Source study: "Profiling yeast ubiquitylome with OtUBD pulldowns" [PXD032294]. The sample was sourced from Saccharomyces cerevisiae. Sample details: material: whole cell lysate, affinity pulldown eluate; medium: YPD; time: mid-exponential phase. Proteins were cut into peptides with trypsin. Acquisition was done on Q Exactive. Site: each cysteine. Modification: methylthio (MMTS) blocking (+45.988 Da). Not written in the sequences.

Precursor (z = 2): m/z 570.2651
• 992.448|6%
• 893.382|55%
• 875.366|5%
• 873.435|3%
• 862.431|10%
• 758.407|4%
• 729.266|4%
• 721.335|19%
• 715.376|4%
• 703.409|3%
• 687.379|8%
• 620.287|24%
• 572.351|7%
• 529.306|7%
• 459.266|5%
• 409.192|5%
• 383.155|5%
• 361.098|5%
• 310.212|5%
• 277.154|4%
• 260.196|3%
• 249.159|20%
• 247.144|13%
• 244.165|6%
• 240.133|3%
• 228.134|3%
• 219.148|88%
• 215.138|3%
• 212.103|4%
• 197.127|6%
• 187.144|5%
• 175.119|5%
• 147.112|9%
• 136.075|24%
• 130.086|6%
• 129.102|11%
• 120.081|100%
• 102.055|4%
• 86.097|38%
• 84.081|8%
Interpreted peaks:
y1 +K: 147.11
y2 +L: 260.20
y3 +C: 409.19
y5 +PN: 620.29
y6 +T: 721.34
y8 +GD: 893.38
y9 +V: 992.45
b2 +FV: 247.14
y1-H2O: 129.10
y1-NH3: 130.09
y8-H2O: 875.37
a2: 219.15
int. PN: 212.10
int. PNC: 361.10
Imm-K-NH3: 84.08
Imm-L/I: 86.10
Imm-F: 120.08
Match: FVGDTPNCLK
How sure: 0.99
Mods: only the fixed ones; Theoretical neutral mass: 1138.5151 Da; Precursor mass error: +0.5 ppm; Share of listed intensity explained: 73%; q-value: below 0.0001; Protein: Phosphate system positive regulatory protein PHO81 (PHO81, P17442); Protein positions: 1078-1087; Species: Saccharomyces cerevisiae; Residues whose order the peaks leave open: G3-D4, P6-N7